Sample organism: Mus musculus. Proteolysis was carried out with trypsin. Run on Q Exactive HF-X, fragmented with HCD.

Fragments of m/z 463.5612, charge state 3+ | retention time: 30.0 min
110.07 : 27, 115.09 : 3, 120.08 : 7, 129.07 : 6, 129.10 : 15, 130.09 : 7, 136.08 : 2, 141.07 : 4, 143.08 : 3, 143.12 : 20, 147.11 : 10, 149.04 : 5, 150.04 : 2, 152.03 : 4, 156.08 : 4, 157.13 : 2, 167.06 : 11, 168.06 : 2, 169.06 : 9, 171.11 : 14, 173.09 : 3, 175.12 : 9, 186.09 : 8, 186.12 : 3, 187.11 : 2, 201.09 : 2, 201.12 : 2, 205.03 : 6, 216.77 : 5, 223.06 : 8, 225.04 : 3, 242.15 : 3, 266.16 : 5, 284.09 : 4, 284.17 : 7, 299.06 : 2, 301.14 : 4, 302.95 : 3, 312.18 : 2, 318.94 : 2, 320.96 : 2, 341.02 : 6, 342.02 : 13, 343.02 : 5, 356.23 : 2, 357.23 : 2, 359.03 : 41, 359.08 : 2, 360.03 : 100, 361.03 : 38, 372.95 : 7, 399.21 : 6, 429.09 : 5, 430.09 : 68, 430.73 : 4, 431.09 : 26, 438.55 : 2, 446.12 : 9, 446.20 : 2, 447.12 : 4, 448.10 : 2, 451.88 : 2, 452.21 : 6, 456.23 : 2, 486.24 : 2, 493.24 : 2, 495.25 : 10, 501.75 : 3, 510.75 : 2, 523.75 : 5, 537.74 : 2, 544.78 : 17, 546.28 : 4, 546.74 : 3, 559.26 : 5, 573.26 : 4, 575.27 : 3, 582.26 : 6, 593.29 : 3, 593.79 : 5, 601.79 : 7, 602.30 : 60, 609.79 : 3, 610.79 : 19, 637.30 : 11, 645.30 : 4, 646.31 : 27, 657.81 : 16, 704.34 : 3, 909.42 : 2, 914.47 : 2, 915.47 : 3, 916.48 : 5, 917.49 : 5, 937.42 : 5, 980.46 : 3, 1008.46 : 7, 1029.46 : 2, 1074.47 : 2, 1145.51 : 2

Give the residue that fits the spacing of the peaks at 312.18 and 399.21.
Difference 87.03, in line with serine (S) (residue mass 87.03).

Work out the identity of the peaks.
602.30	y10++
110.07	imm(H)
544.78	y9++
657.81	y11-NH3++
495.25	y8++
169.06	b2-NH3
175.12	y1
186.09	b2
120.08	imm(F)
399.21	y3
593.79	y10-NH3++
546.28	y4
284.09	b3-NH3
430.73	y7++
593.29	y10-H2O++
704.34	y6
312.18	y2
486.24	y8-H2O++

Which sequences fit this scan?
GQDVERGTFSHR
Estimated confidence: 0.99

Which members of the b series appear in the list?
b2.